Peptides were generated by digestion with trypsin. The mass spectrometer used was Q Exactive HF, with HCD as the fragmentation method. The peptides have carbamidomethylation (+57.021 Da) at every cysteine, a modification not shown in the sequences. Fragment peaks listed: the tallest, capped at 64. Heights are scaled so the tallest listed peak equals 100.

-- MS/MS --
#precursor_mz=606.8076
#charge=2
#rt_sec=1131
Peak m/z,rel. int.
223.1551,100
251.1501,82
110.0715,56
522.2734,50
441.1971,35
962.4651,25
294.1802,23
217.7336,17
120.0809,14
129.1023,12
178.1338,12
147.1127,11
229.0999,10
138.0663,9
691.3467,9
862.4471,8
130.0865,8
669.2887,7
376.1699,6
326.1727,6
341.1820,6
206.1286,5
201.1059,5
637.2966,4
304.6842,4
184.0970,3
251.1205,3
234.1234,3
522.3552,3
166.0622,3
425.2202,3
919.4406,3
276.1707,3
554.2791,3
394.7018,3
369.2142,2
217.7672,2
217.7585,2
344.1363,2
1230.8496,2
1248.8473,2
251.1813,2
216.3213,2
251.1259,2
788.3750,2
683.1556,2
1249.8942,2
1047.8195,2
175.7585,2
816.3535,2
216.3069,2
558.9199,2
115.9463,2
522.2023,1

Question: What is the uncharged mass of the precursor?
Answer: 1211.601 Da, obtained as 2 × (m/z − 1.00728).

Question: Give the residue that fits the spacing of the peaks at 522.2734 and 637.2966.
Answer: Here the gap is 115.0232, a match for aspartate (D) with its residue mass of 115.0269.

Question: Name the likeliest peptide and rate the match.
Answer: HLPK[Succinyl]DPMFK
Match probability: 99%

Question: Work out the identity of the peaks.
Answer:
223.1551 → a2
251.1501 → b2
110.0715 → imm(H)
522.2734 → y4
441.1971 → int. PK[Succinyl]D
962.4651 → y7
294.1802 → y2
120.0809 → imm(F)
129.1023 → y1-H2O
147.1127 → y1
229.0999 → int. PM
691.3467 → b5
130.0865 → y1-NH3
669.2887 → int. PK[Succinyl]DPM
376.1699 → int. PMF
326.1727 → int. PK[Succinyl]
201.1059 → int. PM-CO
637.2966 → y5
425.2202 → y3
919.4406 → b7
276.1707 → y2-H2O
554.2791 → int. LPK[Succinyl]D
394.7018 → b6++
816.3535 → int. PK[Succinyl]DPMF